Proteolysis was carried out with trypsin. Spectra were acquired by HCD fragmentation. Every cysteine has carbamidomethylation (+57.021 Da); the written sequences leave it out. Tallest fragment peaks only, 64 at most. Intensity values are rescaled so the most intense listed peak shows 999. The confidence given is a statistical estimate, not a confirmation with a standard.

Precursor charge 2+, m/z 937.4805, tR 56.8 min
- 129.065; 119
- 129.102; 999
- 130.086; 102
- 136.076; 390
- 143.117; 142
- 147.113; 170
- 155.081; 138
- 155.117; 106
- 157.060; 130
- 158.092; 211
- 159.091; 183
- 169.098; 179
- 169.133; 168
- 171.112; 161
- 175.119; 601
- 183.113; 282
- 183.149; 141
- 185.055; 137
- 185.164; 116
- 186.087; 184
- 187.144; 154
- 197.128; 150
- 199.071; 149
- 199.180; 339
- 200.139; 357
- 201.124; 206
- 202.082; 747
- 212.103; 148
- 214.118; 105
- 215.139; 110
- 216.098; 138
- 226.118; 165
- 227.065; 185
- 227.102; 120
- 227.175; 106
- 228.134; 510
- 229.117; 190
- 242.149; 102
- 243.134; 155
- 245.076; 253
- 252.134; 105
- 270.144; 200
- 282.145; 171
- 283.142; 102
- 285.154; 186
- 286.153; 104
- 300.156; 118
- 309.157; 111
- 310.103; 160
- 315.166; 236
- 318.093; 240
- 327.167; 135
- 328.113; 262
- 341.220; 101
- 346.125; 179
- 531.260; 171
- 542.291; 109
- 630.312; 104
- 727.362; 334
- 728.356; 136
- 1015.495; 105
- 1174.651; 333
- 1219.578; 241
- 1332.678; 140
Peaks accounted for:
| m/z | ion |
|---|---|
| 158.092 | y1-NH3 |
| 175.119 | y1 |
| 185.055 | b2-NH3 |
| 202.082 | b2 |
| 285.154 | int(GIN) |
| 286.153 | y2-NH3 |
| 315.166 | b3 |
| 341.220 | int(LNL) |
| 531.260 | y4 |
| 542.291 | b5 |
| 1015.495 | y9 |
| 1219.578 | y11 |
| 1332.678 | y12 |
Putative IDs:
- SNLNLLGFGINAENNQR [0.85]
Modified residues: none | Chemical formula: C79H128N26O27 | Calculated monoisotopic mass: 1872.9442 Da | Share of listed intensity explained: 24% | Bonds covered: 7 of 16 | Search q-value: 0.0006 | Neutral mass: 1872.946 Da | Specificity: one end was not made by the enzyme